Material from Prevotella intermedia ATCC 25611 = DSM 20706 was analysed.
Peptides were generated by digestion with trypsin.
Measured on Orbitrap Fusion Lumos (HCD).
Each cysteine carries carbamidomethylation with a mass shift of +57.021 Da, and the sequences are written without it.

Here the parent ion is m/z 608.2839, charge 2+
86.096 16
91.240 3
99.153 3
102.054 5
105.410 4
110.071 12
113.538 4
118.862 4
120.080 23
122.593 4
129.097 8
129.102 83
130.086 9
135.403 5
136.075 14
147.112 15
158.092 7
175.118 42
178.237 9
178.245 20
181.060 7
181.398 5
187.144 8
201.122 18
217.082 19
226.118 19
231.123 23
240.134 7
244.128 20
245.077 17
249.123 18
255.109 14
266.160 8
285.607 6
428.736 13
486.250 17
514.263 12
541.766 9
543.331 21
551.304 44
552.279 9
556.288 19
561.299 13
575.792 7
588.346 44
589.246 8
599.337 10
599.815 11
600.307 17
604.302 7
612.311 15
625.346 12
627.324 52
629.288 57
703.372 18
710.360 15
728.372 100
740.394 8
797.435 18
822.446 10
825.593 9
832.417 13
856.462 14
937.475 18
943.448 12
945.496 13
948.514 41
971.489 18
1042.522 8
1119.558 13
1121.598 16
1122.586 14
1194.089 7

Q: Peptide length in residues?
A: Its length is 10 residues.

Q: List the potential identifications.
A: DEDKTAAFYR (firm, 99%)

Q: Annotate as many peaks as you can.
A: 175.118: y1+, 556.288: y4+, 627.324: y5+, 728.372: y6+, 856.462: y7+, 428.736: y7++, 971.489: y8+, 486.250: y8++, 245.077: b2+, 589.246: b5+, 158.092: y1-NH3+, 710.360: y6-H2O+, 541.766: y9-H2O++, 217.082: a2+, 226.118: TAA-H2O internal, 244.128: TAA internal, 102.054: imm. E, 120.080: imm. F, 136.075: imm. Y

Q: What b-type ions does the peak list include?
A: b2 and b5.

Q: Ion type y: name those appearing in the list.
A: y1, y4, y5, y6, y7 and y8.